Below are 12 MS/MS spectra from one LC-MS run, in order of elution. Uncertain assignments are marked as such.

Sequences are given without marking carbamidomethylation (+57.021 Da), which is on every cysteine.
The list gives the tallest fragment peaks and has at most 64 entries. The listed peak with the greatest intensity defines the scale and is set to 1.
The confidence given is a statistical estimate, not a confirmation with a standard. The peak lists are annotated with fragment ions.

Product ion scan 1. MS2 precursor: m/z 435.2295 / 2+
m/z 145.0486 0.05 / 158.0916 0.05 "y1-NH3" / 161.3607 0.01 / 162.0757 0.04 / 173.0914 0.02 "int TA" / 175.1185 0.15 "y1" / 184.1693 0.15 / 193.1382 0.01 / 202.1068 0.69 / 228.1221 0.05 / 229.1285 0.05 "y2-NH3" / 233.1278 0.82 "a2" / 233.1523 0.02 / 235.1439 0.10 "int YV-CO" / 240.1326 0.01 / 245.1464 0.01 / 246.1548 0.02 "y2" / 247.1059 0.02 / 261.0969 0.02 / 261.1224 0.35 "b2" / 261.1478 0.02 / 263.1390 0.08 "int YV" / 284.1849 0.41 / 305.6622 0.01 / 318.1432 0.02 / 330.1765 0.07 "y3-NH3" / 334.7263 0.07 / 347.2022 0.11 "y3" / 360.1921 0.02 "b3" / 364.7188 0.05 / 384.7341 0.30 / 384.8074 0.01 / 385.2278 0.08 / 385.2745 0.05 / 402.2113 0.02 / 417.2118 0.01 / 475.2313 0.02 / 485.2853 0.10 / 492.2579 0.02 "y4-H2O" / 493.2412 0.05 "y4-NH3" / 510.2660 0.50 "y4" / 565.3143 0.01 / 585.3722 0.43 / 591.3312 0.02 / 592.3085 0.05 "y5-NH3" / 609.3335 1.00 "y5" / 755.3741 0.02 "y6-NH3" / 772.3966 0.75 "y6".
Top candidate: PYVYTAR, confident, 99%
Calculated monoisotopic mass: 868.4443 Da
Matched intensity: 61%
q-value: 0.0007
Protein's organism: Bdellovibrio bacteriovorus
Residues the ladder does not order: none

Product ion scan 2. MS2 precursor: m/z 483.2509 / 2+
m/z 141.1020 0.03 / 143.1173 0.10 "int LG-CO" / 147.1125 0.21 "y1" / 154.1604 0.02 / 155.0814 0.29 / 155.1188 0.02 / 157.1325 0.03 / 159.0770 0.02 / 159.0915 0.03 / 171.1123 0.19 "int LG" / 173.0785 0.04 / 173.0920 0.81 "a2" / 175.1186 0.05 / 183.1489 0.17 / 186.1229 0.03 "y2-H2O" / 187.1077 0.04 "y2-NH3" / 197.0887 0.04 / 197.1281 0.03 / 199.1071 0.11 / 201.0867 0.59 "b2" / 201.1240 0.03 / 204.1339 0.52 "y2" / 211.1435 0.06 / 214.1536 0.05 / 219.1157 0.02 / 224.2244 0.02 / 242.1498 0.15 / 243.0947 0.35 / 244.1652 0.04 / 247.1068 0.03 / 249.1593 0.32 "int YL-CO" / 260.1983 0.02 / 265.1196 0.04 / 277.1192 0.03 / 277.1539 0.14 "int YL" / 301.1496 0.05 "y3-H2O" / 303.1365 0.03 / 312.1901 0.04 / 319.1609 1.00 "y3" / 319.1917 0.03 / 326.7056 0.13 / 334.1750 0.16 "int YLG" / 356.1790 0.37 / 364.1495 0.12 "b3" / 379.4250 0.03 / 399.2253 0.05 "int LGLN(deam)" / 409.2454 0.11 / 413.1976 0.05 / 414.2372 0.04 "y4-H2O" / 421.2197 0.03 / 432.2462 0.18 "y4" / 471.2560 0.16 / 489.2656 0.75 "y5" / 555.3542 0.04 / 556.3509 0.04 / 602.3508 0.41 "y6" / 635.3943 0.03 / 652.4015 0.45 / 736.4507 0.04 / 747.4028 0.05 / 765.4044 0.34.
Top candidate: AEYLGLN(deam)GK, confident, 99%
Calculated monoisotopic mass: 964.4866 Da
Matched intensity: 61%
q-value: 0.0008
Residues the ladder does not order: A1-E2

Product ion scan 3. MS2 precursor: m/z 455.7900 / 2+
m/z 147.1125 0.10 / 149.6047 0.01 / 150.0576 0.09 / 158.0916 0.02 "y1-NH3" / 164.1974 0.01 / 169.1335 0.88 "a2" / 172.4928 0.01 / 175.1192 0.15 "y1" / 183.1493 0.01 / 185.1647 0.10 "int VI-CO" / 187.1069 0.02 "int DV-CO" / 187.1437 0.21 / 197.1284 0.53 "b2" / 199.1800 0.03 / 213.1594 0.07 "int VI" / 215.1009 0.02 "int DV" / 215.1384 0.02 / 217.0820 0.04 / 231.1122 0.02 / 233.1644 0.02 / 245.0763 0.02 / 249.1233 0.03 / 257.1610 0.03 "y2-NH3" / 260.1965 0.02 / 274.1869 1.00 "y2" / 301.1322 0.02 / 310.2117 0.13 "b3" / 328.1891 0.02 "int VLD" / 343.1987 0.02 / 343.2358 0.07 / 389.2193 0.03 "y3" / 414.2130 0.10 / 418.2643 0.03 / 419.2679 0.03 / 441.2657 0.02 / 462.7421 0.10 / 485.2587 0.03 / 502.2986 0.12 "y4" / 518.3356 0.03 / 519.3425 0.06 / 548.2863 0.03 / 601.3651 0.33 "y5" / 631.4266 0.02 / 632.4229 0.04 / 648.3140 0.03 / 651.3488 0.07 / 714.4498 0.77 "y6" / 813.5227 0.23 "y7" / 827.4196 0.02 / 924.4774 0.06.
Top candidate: PVIVLDVR, confident, 99%
Calculated monoisotopic mass: 909.5648 Da
Matched intensity: 75%
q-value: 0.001
Protein's organism: Bdellovibrio bacteriovorus
Residues the ladder does not order: none

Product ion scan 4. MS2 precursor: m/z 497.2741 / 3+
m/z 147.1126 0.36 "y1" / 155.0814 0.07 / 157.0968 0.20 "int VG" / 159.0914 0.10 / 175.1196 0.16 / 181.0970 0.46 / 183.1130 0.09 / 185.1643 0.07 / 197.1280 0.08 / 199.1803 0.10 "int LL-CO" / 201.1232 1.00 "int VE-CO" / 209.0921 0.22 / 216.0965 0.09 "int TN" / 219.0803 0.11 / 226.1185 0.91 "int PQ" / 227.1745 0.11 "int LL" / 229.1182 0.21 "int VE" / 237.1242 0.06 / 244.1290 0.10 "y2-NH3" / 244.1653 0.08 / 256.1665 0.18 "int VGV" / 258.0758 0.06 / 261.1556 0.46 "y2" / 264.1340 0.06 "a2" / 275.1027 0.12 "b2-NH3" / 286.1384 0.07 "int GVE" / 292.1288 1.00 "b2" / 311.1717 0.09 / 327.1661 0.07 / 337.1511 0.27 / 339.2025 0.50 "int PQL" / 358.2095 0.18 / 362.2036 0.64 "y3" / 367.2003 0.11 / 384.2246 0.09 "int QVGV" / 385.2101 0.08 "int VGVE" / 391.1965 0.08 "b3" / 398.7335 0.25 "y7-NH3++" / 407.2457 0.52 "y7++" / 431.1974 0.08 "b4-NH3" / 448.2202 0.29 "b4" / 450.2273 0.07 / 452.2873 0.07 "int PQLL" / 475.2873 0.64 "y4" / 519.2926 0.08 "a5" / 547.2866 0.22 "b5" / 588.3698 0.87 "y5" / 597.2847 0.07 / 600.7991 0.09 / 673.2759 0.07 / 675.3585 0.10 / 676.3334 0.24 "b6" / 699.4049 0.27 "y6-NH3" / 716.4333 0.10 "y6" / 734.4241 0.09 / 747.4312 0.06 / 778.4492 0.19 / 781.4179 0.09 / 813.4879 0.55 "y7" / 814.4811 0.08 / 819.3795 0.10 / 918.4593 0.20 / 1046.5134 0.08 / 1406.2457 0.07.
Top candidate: YQVGVEPQLLTNK picked at isotope +1, confident, 99%
Calculated monoisotopic mass: 1487.7984 Da
Matched intensity: 74%
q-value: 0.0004
Residues the ladder does not order: Y1-Q2

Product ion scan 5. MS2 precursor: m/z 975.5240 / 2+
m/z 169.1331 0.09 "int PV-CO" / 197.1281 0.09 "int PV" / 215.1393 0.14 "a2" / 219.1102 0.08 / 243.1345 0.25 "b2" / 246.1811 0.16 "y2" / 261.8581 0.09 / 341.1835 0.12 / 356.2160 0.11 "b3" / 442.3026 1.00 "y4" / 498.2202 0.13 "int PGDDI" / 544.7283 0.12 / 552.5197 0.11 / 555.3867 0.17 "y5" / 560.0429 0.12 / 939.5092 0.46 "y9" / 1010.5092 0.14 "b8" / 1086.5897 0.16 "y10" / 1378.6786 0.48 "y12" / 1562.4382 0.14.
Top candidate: ELLSKYEFPGDDIPVVK picked at isotope +1, probable, 90%
Calculated monoisotopic mass: 1948.0193 Da
Matched intensity: 81%
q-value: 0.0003
Protein's organism: Bdellovibrio bacteriovorus
Residues the ladder does not order: E1-L2, S4-K5, Y6-E7, P9-D12, P14-V15, V16-K17

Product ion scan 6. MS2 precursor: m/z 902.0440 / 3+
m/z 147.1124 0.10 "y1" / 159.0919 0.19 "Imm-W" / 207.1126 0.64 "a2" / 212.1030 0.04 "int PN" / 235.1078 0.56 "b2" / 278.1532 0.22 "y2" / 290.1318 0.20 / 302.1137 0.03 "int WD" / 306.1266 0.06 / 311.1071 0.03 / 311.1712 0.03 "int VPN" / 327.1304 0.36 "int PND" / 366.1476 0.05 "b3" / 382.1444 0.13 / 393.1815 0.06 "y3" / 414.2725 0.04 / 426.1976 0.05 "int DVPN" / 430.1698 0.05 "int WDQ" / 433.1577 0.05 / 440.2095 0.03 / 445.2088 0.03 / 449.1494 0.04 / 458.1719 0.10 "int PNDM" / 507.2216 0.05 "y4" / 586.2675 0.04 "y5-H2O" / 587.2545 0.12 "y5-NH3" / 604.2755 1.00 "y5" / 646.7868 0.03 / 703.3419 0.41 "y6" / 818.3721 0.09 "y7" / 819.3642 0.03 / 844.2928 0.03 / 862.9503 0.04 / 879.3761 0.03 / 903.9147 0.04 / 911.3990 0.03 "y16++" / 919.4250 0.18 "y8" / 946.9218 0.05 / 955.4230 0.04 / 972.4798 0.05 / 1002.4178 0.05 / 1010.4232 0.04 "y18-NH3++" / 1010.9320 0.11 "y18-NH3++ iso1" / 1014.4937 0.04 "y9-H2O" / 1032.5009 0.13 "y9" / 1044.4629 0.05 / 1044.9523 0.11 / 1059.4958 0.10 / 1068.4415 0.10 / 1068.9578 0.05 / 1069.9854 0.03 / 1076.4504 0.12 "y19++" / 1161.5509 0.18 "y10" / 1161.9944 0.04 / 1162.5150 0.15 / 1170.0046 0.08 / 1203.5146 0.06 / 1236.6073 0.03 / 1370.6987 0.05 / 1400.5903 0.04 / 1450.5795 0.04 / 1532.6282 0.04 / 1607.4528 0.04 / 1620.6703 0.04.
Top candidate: AYMWDQSGM(ox)GDHFEITDVPNDMK picked at isotope +1, possible, 50%; else AYM(ox)WDQSGMGDHFEITDVPNDMK picked at isotope +1, possible, 40%; else AYMW(ox)DQSGMGDHFEITDVPNDMK picked at isotope +1, unlikely, 5%
The peaks do not settle the modification site.
Protein's organism: Bdellovibrio bacteriovorus

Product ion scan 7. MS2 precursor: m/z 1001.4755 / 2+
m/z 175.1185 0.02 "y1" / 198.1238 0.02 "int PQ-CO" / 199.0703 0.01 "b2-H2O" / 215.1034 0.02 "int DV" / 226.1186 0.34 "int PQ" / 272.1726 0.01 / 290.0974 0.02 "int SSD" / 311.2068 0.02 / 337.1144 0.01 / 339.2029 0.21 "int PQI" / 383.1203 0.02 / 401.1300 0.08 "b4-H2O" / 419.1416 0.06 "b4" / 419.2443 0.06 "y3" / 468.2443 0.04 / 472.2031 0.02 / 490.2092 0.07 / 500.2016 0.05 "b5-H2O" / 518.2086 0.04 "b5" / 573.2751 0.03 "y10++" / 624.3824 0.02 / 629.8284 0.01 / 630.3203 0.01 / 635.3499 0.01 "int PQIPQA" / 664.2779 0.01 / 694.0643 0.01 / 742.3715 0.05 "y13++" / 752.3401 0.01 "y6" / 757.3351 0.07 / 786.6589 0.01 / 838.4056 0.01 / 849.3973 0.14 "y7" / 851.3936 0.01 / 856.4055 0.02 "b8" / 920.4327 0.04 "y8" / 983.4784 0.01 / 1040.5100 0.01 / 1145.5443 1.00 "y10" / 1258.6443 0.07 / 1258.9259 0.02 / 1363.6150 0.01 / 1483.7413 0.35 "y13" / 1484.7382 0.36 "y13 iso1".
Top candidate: ESSDVPQIPQAPSMDMIR picked at isotope +1, confident, 99%
Calculated monoisotopic mass: 1999.9343 Da
Matched intensity: 85%
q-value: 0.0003
Protein's organism: Bdellovibrio bacteriovorus
Residues the ladder does not order: E1-D4, P6-I8, P9-Q10, S13-D15, M16-I17

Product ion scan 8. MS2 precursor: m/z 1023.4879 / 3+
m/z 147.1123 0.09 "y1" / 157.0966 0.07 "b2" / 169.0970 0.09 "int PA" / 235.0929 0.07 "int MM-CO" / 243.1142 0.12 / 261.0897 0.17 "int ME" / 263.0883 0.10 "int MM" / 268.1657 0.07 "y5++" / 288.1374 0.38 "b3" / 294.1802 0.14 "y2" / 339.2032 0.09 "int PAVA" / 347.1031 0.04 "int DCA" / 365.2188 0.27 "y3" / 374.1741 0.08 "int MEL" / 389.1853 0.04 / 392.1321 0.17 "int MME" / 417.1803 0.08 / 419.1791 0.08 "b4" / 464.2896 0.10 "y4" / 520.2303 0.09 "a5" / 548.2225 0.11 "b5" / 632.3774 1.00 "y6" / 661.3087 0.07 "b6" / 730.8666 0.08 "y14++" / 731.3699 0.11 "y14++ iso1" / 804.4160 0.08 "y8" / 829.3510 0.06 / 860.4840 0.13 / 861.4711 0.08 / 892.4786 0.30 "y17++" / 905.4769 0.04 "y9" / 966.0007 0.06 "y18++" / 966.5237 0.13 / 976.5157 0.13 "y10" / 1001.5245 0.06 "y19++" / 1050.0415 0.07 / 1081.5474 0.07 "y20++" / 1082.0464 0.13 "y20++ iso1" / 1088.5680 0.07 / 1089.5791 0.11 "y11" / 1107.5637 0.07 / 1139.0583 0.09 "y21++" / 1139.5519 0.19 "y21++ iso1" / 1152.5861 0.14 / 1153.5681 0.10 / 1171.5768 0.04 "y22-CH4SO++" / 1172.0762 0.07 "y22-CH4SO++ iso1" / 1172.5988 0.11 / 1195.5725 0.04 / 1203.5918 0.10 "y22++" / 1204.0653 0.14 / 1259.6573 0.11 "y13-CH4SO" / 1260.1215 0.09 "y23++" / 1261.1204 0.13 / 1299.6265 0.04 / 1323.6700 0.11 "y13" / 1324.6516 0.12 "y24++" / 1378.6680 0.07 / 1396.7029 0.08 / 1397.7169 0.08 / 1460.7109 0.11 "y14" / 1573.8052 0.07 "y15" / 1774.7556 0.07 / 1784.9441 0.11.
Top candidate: GVMMELEDCAFPLLHSM(ox)IATGDPAVAFK picked at isotope +2, confident, 99%
Calculated monoisotopic mass: 3065.4371 Da
Matched intensity: 74%
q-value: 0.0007
Protein's organism: Bdellovibrio bacteriovorus
Residues the ladder does not order: G1-V2, P12-L13, S16-M17, G21-D22

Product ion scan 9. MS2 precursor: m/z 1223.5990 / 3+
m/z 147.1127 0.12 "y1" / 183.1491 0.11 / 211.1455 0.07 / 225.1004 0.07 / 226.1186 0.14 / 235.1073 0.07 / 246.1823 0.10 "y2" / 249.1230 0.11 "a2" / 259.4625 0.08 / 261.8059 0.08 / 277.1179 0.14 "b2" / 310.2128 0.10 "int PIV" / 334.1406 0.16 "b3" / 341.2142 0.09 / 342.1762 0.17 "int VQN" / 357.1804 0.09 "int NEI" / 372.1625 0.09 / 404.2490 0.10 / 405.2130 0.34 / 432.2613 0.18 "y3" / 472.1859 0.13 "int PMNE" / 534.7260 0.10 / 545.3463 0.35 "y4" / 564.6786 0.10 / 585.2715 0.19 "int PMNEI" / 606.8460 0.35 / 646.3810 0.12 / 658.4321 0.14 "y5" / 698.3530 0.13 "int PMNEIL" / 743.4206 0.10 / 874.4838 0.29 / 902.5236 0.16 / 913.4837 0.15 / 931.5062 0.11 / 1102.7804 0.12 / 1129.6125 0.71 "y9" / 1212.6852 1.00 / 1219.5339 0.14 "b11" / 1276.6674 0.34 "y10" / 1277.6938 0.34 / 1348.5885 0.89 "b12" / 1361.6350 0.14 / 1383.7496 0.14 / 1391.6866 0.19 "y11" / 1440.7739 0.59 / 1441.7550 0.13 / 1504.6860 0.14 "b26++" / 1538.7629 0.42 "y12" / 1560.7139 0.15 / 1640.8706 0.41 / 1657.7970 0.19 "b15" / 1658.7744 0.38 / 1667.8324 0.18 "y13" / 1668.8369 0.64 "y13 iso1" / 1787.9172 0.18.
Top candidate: FEGVSFTHEGQEPIVQNVEFDFPMNEILWVK picked at isotope +3, probable, 95%
Calculated monoisotopic mass: 3664.7548 Da
Matched intensity: 49%
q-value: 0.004
Protein's organism: Bdellovibrio bacteriovorus
Residues the ladder does not order: F1-E2, V4-Q11, P13-V15, Q16-V18, P23-E26

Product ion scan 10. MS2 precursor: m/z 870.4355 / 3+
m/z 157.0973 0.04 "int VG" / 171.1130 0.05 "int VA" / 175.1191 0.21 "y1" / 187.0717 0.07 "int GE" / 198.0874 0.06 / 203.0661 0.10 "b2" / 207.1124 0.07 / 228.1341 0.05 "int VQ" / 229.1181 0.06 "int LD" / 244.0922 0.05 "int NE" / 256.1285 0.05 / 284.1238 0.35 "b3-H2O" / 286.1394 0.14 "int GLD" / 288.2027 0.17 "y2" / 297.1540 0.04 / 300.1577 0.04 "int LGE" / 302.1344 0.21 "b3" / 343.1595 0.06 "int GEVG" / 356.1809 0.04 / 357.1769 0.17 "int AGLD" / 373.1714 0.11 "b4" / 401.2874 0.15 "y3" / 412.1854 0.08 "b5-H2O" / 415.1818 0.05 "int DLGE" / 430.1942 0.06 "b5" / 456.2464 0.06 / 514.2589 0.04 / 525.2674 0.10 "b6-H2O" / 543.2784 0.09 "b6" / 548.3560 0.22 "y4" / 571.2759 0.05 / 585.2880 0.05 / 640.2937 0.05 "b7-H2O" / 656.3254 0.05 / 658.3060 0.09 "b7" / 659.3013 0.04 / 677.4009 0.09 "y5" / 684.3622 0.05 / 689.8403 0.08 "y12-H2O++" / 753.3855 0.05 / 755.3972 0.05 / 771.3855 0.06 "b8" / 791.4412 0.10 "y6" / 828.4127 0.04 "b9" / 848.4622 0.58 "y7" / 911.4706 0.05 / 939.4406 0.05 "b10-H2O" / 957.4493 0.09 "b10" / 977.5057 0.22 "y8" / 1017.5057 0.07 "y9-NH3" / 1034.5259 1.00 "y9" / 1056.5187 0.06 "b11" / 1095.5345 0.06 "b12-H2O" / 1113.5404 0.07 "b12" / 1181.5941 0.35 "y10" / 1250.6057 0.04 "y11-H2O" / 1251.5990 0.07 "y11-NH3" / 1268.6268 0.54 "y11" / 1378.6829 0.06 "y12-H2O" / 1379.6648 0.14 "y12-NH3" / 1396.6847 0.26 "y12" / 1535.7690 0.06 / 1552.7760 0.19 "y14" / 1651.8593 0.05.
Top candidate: DSVAGLDLGEVGVQSFGEGNEFIIR picked at isotope +1, confident, 99%
Calculated monoisotopic mass: 2607.2817 Da
Matched intensity: 89%
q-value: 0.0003
Protein's organism: Bdellovibrio bacteriovorus
Residues the ladder does not order: D1-S2

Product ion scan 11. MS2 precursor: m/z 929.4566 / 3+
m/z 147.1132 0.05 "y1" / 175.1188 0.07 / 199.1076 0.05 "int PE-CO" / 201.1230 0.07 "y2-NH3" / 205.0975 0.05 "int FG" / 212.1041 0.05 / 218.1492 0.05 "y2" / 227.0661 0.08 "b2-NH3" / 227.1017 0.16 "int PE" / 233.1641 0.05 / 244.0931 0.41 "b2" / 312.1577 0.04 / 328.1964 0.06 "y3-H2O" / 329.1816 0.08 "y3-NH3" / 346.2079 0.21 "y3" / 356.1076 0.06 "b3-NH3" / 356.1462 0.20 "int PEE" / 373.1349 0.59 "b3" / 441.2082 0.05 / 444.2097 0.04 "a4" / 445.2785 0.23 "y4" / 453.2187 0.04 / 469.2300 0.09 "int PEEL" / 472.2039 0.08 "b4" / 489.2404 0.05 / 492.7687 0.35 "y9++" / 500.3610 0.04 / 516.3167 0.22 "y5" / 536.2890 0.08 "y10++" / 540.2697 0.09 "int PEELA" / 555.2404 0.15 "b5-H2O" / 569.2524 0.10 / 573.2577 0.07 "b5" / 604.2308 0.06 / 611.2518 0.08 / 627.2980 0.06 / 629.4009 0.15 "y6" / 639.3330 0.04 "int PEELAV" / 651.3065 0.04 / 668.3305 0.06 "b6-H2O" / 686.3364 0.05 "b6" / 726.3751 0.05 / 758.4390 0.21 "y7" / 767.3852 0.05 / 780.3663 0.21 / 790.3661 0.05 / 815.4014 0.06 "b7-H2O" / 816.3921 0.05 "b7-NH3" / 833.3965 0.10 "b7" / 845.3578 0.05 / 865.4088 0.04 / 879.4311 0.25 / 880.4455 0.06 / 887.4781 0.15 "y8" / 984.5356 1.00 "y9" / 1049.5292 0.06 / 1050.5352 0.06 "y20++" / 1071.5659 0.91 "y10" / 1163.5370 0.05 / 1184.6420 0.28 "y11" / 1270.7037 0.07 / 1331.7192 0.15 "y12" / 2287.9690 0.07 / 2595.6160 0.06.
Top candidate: DQEVTLFGFASDGSFLSPEELAVQAK picked at isotope +1, confident, 99%
Calculated monoisotopic mass: 2784.3494 Da
Matched intensity: 79%
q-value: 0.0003
Protein's organism: Bdellovibrio bacteriovorus
Residues the ladder does not order: D1-Q2, G8-S14

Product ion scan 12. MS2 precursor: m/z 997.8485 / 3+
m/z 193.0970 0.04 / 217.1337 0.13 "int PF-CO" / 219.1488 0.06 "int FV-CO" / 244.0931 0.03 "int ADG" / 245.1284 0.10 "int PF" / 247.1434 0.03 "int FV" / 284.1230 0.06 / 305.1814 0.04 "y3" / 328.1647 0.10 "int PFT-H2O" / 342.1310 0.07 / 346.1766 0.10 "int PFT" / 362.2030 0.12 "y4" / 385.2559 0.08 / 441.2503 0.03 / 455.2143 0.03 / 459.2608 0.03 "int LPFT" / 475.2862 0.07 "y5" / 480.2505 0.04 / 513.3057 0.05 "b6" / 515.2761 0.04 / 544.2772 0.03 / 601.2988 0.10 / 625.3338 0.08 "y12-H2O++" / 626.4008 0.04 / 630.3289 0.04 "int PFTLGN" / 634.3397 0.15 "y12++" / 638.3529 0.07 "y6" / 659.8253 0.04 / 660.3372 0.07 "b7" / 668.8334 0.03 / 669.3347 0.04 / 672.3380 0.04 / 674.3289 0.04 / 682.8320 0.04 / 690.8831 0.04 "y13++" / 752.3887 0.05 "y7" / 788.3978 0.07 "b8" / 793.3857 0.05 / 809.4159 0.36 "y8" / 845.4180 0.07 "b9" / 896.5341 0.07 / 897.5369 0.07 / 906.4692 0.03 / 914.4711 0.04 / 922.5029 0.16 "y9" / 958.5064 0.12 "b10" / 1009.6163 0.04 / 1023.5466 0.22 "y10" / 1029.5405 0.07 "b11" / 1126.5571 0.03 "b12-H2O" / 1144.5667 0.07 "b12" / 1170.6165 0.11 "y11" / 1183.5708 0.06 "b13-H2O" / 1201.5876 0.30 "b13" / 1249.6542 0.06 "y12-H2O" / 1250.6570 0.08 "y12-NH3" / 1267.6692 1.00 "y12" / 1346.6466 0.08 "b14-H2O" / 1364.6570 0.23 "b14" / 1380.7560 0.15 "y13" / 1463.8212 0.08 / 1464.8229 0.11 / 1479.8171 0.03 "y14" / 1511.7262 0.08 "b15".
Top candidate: LGASALM(ox)QGLADGYFVLPFTLGNYLGGTK picked at isotope +1, confident, 99%
Calculated monoisotopic mass: 2989.5259 Da
Matched intensity: 78%
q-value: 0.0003
Protein's organism: Bdellovibrio bacteriovorus
Residues the ladder does not order: L1-L6, G27-K29

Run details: The digest was prepared with trypsin. The spectra were recorded with HCD fragmentation.